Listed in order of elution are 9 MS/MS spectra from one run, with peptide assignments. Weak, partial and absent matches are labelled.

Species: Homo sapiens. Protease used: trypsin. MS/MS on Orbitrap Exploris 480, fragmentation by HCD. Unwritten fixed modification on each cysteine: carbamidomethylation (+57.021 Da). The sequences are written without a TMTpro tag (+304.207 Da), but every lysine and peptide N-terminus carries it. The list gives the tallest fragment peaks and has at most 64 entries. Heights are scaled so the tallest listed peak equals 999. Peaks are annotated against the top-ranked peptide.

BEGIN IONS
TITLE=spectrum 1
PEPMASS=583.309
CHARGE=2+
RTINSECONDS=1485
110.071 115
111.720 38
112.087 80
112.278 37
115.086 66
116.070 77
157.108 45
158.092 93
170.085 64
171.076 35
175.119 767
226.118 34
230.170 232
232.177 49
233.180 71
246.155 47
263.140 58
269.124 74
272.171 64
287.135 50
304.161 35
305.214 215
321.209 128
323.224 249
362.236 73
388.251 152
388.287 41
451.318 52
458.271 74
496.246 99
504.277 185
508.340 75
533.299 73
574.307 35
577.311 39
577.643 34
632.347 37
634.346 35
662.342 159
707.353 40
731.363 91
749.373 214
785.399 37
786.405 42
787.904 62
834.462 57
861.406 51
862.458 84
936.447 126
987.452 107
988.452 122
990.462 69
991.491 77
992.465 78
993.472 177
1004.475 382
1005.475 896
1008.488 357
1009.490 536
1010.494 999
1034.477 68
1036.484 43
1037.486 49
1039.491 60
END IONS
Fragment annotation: no ion series assigned
Interpretation: no confident match

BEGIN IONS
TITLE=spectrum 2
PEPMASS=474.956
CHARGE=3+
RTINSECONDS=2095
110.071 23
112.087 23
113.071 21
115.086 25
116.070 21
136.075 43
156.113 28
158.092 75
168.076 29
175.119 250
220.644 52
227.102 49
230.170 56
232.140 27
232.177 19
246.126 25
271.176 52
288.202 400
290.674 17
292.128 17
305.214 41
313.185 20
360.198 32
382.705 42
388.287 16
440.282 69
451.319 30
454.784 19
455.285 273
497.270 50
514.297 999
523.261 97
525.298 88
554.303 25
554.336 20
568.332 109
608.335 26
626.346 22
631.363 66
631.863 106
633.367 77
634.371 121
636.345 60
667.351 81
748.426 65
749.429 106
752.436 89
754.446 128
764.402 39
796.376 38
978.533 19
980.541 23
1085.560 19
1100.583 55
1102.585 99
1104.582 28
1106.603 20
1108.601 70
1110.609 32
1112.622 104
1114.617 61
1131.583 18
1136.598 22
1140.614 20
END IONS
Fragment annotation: R-NH3 immonium at 112.087, y1-NH3 at 158.092, y1 at 175.119, int(PE) at 227.102, y2-NH3 at 271.176, y2 at 288.202, cleaved tag at 305.214, b3++ at 455.285, y4-NH3 at 497.270, y4 at 514.297, b5++ at 568.332
Interpretation: KGDPELR
Match confidence: 0.80

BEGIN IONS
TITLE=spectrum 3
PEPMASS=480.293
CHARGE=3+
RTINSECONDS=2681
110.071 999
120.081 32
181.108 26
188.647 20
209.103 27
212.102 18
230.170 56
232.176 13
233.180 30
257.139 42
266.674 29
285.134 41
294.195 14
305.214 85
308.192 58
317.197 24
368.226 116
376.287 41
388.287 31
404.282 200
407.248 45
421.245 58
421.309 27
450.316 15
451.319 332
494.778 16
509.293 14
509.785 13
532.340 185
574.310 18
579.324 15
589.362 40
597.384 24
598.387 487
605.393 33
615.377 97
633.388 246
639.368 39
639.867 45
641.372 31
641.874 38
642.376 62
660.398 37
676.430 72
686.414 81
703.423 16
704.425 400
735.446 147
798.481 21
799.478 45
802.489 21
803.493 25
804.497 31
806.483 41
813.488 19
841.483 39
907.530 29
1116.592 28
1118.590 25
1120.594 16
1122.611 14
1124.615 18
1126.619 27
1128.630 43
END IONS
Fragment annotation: H immonium at 110.071, F immonium at 120.081, int(AH-CO) at 181.108, int(AH) at 209.103, int(HF-CO) at 257.139, int(HF) at 285.134, cleaved tag at 305.214, y3++ at 368.226, a1 at 376.287, b1 at 404.282, b5++ at 421.245, y1 at 451.319, b6++ at 494.778, y6-H2O++ at 509.293, y6-NH3++ at 509.785, b2 at 532.340, y2 at 598.387, a3 at 605.393, b3-H2O at 615.377, b3 at 633.388, a4 at 676.430, b4-H2O at 686.414, b4 at 704.425, y3 at 735.446, y4 at 806.483, a5 at 813.488, b5 at 841.483, y5 at 907.530
Interpretation: VQTAHFK
Match confidence: 0.99

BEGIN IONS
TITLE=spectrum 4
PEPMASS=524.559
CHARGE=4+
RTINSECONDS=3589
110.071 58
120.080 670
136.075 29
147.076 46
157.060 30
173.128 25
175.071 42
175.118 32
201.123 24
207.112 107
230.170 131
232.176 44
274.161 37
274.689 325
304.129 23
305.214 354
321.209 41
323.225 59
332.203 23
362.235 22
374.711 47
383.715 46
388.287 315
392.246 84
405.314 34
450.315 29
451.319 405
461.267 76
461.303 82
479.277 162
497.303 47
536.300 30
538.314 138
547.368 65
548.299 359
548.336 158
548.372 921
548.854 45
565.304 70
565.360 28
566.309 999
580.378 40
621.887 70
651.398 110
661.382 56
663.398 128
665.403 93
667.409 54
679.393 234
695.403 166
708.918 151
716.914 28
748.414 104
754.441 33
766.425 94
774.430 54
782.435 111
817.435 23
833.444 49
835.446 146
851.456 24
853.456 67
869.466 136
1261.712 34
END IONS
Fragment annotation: F immonium at 120.080, int(SS-CO) at 147.076, int(SS-H2O) at 157.060, int(SI-CO) at 173.128, int(SS) at 175.071, int(SI) at 201.123, y2++ at 274.689, cleaved tag at 305.214, y3++ at 332.203, b1 at 392.246, y1 at 451.319, b2-H2O at 461.267, b2 at 479.277, a3 at 538.314, b3-H2O at 548.299, int(KD) at 548.336, y2 at 548.372, b3 at 566.309, int(FK) at 580.378, y5++ at 621.887, a4 at 651.398, b4-H2O at 661.382, y3 at 663.398, y6++ at 665.403, int(SFK) at 667.409, b4 at 679.393, int(FKD) at 695.403, y7++ at 708.918, b8++ at 716.914, b5-H2O at 748.414, int(SSFK) at 754.441, b5 at 766.425, b9++ at 774.430, int(SFKD) at 782.435, b6-H2O at 835.446, b6 at 853.456
Interpretation: SSSISSFKDPK
Match confidence: 0.99

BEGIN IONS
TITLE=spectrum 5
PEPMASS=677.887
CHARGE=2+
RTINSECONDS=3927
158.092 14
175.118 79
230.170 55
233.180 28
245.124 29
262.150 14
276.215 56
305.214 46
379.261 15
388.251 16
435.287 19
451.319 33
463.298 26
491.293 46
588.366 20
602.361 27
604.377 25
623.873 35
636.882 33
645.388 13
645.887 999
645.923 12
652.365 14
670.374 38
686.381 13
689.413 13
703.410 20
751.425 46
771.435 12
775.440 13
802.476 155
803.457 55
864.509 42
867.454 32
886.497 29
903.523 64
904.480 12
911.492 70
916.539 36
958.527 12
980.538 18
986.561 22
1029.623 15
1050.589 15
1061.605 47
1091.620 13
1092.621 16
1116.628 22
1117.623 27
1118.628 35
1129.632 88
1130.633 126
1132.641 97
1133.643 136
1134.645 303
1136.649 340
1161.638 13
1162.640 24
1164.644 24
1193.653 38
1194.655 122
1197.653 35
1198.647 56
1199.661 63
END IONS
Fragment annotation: y1-NH3 at 158.092, y1 at 175.118, y2-NH3 at 245.124, y2 at 262.150, cleaved tag at 305.214, b3-CH4SO at 588.366, y5 at 602.361, p-CH4SO++ at 645.887, b3 at 652.365, y6-NH3 at 686.381, b4-CH4SO at 689.413, y6 at 703.410, y7 at 802.476, b5-CH4SO at 803.457, b5 at 867.454, y8-NH3 at 886.497, y8 at 903.523, b6-CH4SO at 916.539, b6 at 980.538, b7-CH4SO at 1029.623, b8-H2O at 1162.640
Interpretation: M[Oxidation]TVTNLLSR
Match confidence: 0.90

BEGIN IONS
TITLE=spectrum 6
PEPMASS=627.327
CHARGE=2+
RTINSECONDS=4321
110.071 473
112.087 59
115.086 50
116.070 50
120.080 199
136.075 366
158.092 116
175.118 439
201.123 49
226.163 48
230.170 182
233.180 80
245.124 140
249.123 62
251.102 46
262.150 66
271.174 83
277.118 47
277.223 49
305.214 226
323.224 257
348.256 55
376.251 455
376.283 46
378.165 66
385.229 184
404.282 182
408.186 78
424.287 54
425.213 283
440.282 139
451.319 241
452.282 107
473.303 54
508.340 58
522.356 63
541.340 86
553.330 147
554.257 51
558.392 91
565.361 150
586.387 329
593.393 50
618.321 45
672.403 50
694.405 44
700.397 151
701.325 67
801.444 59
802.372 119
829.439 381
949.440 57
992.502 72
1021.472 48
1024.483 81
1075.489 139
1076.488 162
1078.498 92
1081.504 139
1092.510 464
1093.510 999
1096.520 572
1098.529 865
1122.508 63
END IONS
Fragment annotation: R-NH3 immonium at 112.087, F immonium at 120.080, Y immonium at 136.075, y1-NH3 at 158.092, y1 at 175.118, y2-NH3 at 245.124, y2 at 262.150, cleaved tag at 305.214, int(TFE) at 378.165, y3-NH3 at 408.186, a1 at 424.287, y3 at 425.213, b1 at 452.282, b2 at 553.330, y4 at 554.257, p-H2O++ at 618.321, a3 at 672.403, b3 at 700.397, y5 at 701.325, a4 at 801.444, y6 at 802.372, b4 at 829.439, b5 at 992.502
Interpretation: FTFEYSR
Match confidence: 0.99

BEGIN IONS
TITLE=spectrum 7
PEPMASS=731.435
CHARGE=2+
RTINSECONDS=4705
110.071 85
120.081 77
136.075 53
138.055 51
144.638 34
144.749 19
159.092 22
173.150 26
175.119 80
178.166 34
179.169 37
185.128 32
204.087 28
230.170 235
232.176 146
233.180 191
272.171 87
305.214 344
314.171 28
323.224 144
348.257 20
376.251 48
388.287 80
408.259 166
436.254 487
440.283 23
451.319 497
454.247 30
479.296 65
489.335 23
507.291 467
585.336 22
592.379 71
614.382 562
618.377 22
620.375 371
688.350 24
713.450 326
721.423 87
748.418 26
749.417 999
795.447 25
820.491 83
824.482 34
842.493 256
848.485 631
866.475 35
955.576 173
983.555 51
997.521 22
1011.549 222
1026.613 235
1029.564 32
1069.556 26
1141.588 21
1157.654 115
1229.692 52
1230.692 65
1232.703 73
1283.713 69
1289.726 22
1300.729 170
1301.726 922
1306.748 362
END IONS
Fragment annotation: Y immonium at 136.075, int(AL) at 185.128, cleaved tag at 305.214, int(ALE) at 314.171, a1 at 408.259, b1 at 436.254, y1 at 451.319, a2 at 479.296, b2 at 507.291, a3 at 592.379, y2 at 614.382, b3 at 620.375, y3 at 713.450, a4 at 721.423, b4 at 749.417, a5 at 820.491, y4-H2O at 824.482, y4 at 842.493, b5 at 848.485, y5 at 955.576, a6 at 983.555, b6 at 1011.549, y6 at 1026.613
Interpretation: MALEVYK
Match confidence: 0.99

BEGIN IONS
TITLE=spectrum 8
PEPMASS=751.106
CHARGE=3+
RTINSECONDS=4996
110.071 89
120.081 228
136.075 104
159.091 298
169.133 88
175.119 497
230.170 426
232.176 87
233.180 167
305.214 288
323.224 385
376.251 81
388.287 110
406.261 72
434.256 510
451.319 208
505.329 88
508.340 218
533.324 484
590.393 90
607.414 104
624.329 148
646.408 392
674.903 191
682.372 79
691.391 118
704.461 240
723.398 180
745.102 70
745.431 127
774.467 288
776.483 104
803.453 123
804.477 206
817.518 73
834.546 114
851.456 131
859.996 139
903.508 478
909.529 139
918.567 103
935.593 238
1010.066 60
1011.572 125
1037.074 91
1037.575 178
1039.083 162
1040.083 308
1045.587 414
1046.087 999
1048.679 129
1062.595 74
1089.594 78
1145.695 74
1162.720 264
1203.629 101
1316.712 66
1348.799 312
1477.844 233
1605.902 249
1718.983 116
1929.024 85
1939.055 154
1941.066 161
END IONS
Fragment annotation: W immonium at 159.091, y1 at 175.119, cleaved tag at 305.214, a1 at 406.261, b1 at 434.256, a2 at 505.329, b2 at 533.324, y2-NH3 at 590.393, y2 at 607.414, b3 at 646.408, y8++ at 674.903, p-H2O+++ at 745.102, p-NH3+++ at 745.431, b4 at 774.467, y10++ at 803.453, y4-NH3 at 817.518, y4 at 834.546, y11++ at 859.996, b5 at 903.508, y12++ at 909.529, y5-NH3 at 918.567, y5 at 935.593, y6 at 1048.679, b6 at 1089.594, y7-NH3 at 1145.695, y7 at 1162.720, b7 at 1203.629, b8 at 1316.712, y8 at 1348.799, y9 at 1477.844, y10 at 1605.902, y11 at 1718.983
Interpretation: EVIQEWNLTNIKR
Match confidence: 0.99

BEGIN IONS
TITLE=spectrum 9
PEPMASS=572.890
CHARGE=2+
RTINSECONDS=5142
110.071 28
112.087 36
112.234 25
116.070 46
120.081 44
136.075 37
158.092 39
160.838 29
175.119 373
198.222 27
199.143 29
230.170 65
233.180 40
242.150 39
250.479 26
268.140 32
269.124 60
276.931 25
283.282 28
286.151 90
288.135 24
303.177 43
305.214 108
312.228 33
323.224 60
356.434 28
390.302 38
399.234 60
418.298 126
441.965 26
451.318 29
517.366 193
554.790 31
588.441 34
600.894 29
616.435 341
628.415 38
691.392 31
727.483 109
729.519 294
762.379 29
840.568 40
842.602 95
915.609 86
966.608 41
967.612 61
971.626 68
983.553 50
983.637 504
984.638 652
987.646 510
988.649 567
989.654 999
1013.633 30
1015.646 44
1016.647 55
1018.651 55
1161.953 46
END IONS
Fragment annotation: R-NH3 immonium at 112.087, y1-NH3 at 158.092, y1 at 175.119, y2-NH3 at 286.151, y2 at 303.177, cleaved tag at 305.214, int(VVL) at 312.228, a1 at 390.302, y3-NH3 at 399.234, b1 at 418.298, b2 at 517.366, a3 at 588.441, b3 at 616.435, y5 at 628.415, y6 at 727.483, b4 at 729.519, b5 at 842.602
Interpretation: IVVLLQR
Match confidence: 0.85